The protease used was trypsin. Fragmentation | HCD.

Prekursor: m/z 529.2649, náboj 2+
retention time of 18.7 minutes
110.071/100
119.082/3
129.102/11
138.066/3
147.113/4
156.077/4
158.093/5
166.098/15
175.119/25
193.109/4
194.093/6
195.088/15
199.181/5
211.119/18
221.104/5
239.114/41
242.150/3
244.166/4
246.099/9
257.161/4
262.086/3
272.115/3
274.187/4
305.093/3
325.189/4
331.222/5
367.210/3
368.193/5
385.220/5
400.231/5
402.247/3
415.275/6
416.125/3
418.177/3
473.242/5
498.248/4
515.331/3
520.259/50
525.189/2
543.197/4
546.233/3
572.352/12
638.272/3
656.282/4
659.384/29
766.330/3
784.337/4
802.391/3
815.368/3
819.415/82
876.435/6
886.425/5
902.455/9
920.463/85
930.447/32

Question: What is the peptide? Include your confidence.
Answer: HTC(+57.02)SGLQVR
Match confidence: almost certain

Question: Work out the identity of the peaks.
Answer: 110.071 Imm-H | 920.463 y8 | 819.415 y7 | 520.259 prec-H2O^2 | 239.114 b2 | 659.384 y6 | 175.119 y1 | 211.119 a2 | 572.352 y5 | 902.455 y8-H2O | 158.093 y1-NH3 | 221.104 b2-H2O | 385.220 y3-NH3 | 274.187 y2 | 784.337 b7 | 656.282 b6 | 257.161 y2-NH3 | 543.197 b5 | 766.330 b7-H2O | 418.177 int C(+57.02)SGL | 802.391 y7-NH3 | 242.150 int LQ | 638.272 b6-H2O | 305.093 int C(+57.02)SG | 402.247 y3 | 262.086 int TC(+57.02) | 515.331 y4 | 525.189 b5-H2O

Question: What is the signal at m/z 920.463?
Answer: The ion y8 accounts for m/z 920.463: the last 8 residues (TCSGLQVR), charge 1+.

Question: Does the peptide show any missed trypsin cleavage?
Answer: Zero.

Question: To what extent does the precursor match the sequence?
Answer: +1.7 ppm, based on a calculated m/z of 529.2640.